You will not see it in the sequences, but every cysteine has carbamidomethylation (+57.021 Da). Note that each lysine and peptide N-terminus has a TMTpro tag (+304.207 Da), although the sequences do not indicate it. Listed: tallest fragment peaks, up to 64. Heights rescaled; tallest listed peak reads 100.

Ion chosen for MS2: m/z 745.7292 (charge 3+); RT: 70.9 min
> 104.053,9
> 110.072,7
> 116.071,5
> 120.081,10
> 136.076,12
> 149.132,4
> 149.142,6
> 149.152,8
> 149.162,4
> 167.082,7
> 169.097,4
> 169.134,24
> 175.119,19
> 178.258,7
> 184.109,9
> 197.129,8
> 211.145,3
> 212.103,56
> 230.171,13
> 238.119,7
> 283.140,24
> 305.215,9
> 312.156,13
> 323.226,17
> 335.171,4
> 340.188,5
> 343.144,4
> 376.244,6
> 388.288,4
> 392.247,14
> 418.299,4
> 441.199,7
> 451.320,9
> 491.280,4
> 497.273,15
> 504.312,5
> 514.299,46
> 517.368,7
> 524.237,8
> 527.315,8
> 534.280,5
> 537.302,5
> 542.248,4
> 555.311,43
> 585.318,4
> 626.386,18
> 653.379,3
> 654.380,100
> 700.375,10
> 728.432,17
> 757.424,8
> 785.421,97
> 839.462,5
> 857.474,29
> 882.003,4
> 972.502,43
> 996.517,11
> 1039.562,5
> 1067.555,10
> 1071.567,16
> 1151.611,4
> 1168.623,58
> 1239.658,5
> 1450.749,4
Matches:
1. SYVMPNAPVDETIPLER (prob. 0.99)
Elemental formula: C93[13C]7H160N22[15N]2O31S | Calculated mass: 2234.1578 Da | Precursor error: +3.6 ppm | Explained intensity: 82% | Backbone bonds with an ion: 12 of 16 | Organism: Mus musculus | Order taken from the database: P5-N6, T12-I13, P14-E16
Ions assigned:
> 104.053,9 immonium M
> 110.072,7 none
> 116.071,5 none
> 120.081,10 none
> 136.076,12 immonium Y
> 149.132,4 none
> 149.142,6 none
> 149.152,8 none
> 149.162,4 none
> 167.082,7 none
> 169.097,4 int AP
> 169.134,24 int PV-CO
> 175.119,19 y1
> 178.258,7 none
> 184.109,9 int PN-CO
> 197.129,8 int PV
> 211.145,3 int IP
> 212.103,56 int PN
> 230.171,13 none
> 238.119,7 none
> 283.140,24 int PNA
> 305.215,9 whole tag
> 312.156,13 int PVD
> 323.226,17 none
> 335.171,4 none
> 340.188,5 int PLE
> 343.144,4 int MPN
> 376.244,6 none
> 388.288,4 none
> 392.247,14 b1
> 418.299,4 none
> 441.199,7 int PVDE
> 451.320,9 none
> 491.280,4 none
> 497.273,15 y4-NH3
> 504.312,5 none
> 514.299,46 y4
> 517.368,7 none
> 524.237,8 none
> 527.315,8 a2
> 534.280,5 none
> 537.302,5 b2-H2O
> 542.248,4 int PVDET
> 555.311,43 b2
> 585.318,4 none
> 626.386,18 a3
> 653.379,3 none
> 654.380,100 b3
> 700.375,10 none
> 728.432,17 y6
> 757.424,8 a4
> 785.421,97 b4
> 839.462,5 y7-H2O
> 857.474,29 y7
> 882.003,4 none
> 972.502,43 y8
> 996.517,11 b6
> 1039.562,5 a7
> 1067.555,10 b7
> 1071.567,16 y9
> 1151.611,4 none
> 1168.623,58 y10
> 1239.658,5 y11
> 1450.749,4 y13

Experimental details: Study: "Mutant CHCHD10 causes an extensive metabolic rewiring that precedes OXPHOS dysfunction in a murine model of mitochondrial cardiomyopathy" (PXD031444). The biological source of the sample is Mus musculus. Experimental condition: material: heart. The peptides result from digestion with trypsin. Which instrument and fragmentation? Orbitrap Fusion Lumos and HCD.